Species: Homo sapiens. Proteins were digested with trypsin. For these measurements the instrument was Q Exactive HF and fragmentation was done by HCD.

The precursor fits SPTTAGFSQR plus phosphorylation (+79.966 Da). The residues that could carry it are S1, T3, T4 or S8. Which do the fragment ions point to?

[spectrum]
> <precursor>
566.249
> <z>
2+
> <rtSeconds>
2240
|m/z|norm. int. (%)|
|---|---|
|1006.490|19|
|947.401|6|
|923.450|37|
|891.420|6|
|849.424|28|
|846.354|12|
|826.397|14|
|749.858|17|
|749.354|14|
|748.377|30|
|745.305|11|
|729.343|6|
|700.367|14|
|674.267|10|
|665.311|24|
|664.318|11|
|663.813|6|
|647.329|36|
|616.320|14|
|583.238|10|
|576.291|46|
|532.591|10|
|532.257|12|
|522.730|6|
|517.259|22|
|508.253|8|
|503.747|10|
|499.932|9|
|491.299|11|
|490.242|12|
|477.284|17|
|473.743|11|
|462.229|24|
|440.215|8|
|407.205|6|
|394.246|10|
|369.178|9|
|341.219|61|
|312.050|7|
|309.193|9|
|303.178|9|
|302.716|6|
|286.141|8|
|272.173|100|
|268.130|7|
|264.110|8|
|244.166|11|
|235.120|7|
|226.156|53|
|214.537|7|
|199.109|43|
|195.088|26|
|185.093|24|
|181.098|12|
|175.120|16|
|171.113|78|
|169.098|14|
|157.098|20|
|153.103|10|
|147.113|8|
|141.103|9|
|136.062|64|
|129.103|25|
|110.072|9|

S8 is the modified position, so the peptide reads SPTTAGFS[Phospho]QR. The fragment evidence, y5 at 674.267 and y6 at 745.305, agrees with S8 but not with T4. Placement on S8 fits y5 at 674.267, y6 at 745.305 and y7 at 846.354; placement on T3 does not. The ion evidence from b2 at 185.093, y6 at 745.305 and y7 at 846.354 matches a modified S8 and not a modification on S1.

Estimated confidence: confident, 99%
Fragment annotation:
175.120	y1
303.178	y2
674.267	y5
745.305	y6
846.354	y7
947.401	y8
522.730	y9++
185.093	b2
286.141	b3
576.291	y5-H3PO4
647.329	y6-H3PO4
748.377	y7-H3PO4
849.424	y8-H3PO4
473.743	y9-H3PO4++
268.130	b3-H2O
369.178	b4-H2O
440.215	b5-H2O
157.098	a2
517.259	precursor-H3PO4++